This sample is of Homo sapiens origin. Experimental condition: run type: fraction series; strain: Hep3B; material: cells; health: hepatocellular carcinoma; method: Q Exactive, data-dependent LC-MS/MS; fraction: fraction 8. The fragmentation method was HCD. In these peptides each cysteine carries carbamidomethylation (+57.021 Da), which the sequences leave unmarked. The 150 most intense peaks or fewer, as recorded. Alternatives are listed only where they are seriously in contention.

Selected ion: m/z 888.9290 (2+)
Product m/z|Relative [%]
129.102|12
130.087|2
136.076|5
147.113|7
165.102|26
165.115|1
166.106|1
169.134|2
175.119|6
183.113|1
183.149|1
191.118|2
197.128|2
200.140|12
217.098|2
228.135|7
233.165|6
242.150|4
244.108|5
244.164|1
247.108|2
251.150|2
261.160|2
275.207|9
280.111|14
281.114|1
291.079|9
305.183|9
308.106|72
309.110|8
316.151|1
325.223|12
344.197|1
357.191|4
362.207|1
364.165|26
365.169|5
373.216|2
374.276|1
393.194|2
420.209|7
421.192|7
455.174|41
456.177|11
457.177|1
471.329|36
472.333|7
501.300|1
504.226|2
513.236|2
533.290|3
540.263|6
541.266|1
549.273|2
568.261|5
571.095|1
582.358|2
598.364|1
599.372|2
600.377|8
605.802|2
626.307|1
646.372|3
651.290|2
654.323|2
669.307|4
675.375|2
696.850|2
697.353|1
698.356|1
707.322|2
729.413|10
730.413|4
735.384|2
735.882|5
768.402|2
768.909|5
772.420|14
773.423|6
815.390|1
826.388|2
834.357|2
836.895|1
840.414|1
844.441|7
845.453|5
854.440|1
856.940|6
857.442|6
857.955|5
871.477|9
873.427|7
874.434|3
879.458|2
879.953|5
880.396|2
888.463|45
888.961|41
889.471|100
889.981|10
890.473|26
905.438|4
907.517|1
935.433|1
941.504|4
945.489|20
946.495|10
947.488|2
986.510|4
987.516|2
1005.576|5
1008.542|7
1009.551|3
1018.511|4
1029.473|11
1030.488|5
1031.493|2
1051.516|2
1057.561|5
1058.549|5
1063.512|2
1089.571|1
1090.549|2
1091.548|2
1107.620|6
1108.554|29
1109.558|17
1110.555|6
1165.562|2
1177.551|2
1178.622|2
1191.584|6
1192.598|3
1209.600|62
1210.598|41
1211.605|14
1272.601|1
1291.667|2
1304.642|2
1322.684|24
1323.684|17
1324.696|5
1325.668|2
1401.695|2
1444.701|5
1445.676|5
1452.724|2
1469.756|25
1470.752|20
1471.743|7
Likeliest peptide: FCFITYTDEEPVKK
Match confidence: 99%
Modifications: only the fixed ones | Precursor error: -0.3 ppm | Matched intensity: 52% | Cleavages seen: 13 of 13 | From protein: Heterogeneous nuclear ribonucleoprotein D-like (HNRNPDL, O14979) | Residues: 276-289 | Residues the ladder does not order: none
Ions assigned: 308.106 -> b2 | 1209.600 -> y10 | 1210.598 -> y10 iso1 | 455.174 -> b3 | 471.329 -> y4 | 1108.554 -> y9 | 1469.756 -> y12 | 1322.684 -> y11 | 945.489 -> y8 | 1470.752 -> y12 iso1 | 1109.558 -> y9 iso1 | 1323.684 -> y11 iso1 | 1211.605 -> y10 iso2 | 280.111 -> a2 | 129.102 -> y1-H2O | 325.223 -> int(PVK) | 456.177 -> b3 iso1 | 729.413 -> y6 | 946.495 -> y8 iso1 | 275.207 -> y2 | 309.110 -> b2 iso1 | 600.377 -> y5 | 1471.743 -> y12 iso2 | 844.441 -> y7 | 472.333 -> y4 iso1 | 147.113 -> y1 | 421.192 -> int(CFI) | 1110.555 -> y9 iso2 | 540.263 -> a4 | 233.165 -> int(FI-CO) | 1191.584 -> y10-H2O | 136.076 -> immonium Y | 568.261 -> b4 | 1324.696 -> y11 iso2 | 730.413 -> y6 iso1 | 669.307 -> b5 | 1192.598 -> y10-H2O iso1 | 197.128 -> int(PV) | 735.384 -> y12++ | 1090.549 -> y9-H2O | 130.087 -> y1-NH3 | 1452.724 -> y12-NH3 | 1091.548 -> y9-H2O iso1 | 651.290 -> b5-H2O | 169.134 -> int(PV-CO) | 582.358 -> y5-H2O | 261.160 -> int(FI) | 362.207 -> int(FIT) | 815.390 -> y13++ | 281.114 -> a2 iso1 | 541.266 -> a4 iso1 | 344.197 -> int(FIT-H2O) | 457.177 -> b3 iso2 | 374.276 -> y3